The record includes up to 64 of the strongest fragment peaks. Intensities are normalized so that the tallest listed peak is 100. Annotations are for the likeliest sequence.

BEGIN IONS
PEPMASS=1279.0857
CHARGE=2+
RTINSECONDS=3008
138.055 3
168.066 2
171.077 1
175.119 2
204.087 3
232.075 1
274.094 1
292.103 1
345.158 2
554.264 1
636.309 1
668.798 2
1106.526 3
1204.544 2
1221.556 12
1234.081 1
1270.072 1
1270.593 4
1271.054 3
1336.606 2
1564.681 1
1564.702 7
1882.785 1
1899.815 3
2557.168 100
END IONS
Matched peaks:
175.12	y1
232.08	b2
345.16	b3
636.31	y5
668.80	y11²⁺
1106.53	y9
1204.54	y10-NH3
1221.56	y10
1270.07	parent-H2O²⁺
1336.61	b12
1564.70	y13
1882.79	y16-NH3
1899.82	y16
2557.17	parent
Best hit: AC(cam)LISLGYDVEN(deam)DRQGEAEFNR
Match confidence: 90%
Mods: carbamidomethylation on C2 and deamidation on N12
Explained intensity: 86%
Cleavages seen: 9 of 21
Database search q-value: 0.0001
Observed mass: 2556.157 Da

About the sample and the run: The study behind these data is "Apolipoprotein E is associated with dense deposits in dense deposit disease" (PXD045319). Material from Homo sapiens was analysed. Sample details: material: laser-microdissected glomeruli (FFPE kidney biopsy). The peptides come from proteins digested with trypsin.